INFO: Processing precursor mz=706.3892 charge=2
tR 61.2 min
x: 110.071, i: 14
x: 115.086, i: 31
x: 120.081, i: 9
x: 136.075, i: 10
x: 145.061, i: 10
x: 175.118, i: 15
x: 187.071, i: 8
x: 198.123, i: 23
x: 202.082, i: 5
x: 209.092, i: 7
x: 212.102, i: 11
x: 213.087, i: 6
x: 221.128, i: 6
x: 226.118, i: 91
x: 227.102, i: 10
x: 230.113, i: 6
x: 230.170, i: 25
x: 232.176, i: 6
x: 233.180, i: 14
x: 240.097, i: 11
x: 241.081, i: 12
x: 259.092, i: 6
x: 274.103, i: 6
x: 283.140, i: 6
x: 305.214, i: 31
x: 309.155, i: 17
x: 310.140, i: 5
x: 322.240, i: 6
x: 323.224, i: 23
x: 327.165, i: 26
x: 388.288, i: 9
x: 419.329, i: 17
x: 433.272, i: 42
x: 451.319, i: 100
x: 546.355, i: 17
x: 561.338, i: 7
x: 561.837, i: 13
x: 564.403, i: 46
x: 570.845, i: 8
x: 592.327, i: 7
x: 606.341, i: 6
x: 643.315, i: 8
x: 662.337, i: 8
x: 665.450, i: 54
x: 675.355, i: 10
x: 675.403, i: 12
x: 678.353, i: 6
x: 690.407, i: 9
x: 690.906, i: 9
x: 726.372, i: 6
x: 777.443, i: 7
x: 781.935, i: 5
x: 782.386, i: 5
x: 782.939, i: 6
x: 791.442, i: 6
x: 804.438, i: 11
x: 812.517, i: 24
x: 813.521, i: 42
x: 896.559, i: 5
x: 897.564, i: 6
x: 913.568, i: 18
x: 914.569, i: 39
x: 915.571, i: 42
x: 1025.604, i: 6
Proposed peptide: SGEPQTFTLK[TMTpro]
Reliability: very high, 99%
Not ruled out: nothing close
Mass error: -2.9 ppm | Share of listed intensity explained: 32% | Cleavages seen: 7 of 9 | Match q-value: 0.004 | Source protein: Integrin beta-1 (ITGB1, P05556) | Protein positions: 125-134 | Organism: Homo sapiens | Observed mass: 1410.764 Da
Ions assigned: 120.08 [imm F] | 145.06 [b2] | 274.10 [b3] | 305.21 [tag ion] | 309.16 [internal PQT-H2O] | 327.17 [internal PQT] | 451.32 [y1] | 564.40 [y2] | 665.45 [y3] | 812.52 [y4] | 913.57 [y5]

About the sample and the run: Origin (species): Homo sapiens. The protein sample was treated with trypsin for digestion. Instrument used: Orbitrap Exploris 480. Fragmentation used: HCD.